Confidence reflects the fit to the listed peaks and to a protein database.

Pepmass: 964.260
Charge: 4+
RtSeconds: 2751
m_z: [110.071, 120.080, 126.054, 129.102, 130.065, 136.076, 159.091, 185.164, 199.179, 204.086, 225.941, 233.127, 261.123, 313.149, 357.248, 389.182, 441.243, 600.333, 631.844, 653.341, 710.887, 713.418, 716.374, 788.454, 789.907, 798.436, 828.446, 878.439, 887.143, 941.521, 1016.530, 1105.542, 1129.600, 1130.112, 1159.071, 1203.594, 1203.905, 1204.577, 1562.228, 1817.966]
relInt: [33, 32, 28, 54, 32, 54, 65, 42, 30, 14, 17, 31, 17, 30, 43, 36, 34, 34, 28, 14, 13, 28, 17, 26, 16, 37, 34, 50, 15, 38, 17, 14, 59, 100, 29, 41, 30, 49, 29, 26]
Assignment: ILDKLHNLNSNWFPAGSKPFIYQEVIDLGGEPIK as its M+1 isotope (prob. 0.15); ILDKLHNLNSN(deam)WFPAGSKPFIYQEVIDLGGEPIK (prob. 0.15); ILDKLHNLN(deam)SNWFPAGSKPFIYQEVIDLGGEPIK (prob. 0.15); ILDKLHN(deam)LNSNWFPAGSKPFIYQEVIDLGGEPIK (prob. 0.10)
Measured neutral mass: 3853.011 Da (M+1 peak)
Fragment assignments (best match): 110.071 is immonium H | 120.080 is immonium F | 129.102 is y1-H2O | 136.076 is immonium Y | 159.091 is immonium W | 199.179 is a2 | 313.149 is internal PAGS | 357.248 is y3 | 441.243 is internal PAGSK | 600.333 is y6 | 631.844 is b11++ | 713.418 is y7 | 716.374 is b12-NH3++ | 789.907 is b13-NH3++ | 828.446 is y8 | 941.521 is y9 | 1129.600 is y21++ | 1817.966 is y16

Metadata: Biological source: Homo sapiens. Sample conditions: material: urine; clinical group: healthy; extract: protein fraction (ultrafiltration retentate, digested); fraction: fraction 7-9; method: LC-MS/MS, Q Exactive. Frag. method: HCD.